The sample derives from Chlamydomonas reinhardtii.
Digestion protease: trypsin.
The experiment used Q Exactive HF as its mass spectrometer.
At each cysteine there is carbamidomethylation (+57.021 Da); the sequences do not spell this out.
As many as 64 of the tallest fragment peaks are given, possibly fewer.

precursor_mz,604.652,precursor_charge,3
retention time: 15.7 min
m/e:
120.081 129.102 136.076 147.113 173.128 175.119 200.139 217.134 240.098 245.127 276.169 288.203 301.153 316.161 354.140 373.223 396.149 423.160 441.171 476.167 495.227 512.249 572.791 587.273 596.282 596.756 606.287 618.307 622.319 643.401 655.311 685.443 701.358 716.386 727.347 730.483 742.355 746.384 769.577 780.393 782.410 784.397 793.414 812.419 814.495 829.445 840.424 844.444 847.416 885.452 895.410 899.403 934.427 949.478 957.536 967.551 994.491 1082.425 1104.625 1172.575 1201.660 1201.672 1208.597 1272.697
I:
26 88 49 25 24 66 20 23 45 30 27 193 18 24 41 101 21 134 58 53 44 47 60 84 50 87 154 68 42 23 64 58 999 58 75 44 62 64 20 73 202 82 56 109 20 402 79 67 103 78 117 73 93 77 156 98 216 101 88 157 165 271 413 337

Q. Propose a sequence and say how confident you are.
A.
#1 [Gln->pyro-Glu]-QQNSVAPFKKPSNDLR	99%

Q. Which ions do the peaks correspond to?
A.
* 175.119 = y1
* 288.203 = y2
* 701.358 = y6
* 829.445 = y7
* 957.536 = y8
* 1104.625 = y9
* 1201.672 = y10
* 1272.697 = y11
* 240.098 = b2
* 354.140 = b3
* 441.171 = b4
* 587.273 = y5-NH3
* 812.419 = y7-NH3
* 423.160 = b4-H2O
* 217.134 = internal PF-CO
* 245.127 = internal PF
* 276.169 = internal FK
* 301.153 = internal NSV
* 373.223 = internal PFK
* 120.081 = imm(F)

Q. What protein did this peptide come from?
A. Desiccation-related protein PCC13-62 (CHLRE_01g033300v5, A8HQR8), residues 200 to 215.

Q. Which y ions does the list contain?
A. y1, y2, y6, y7, y8, y9, y10 and y11.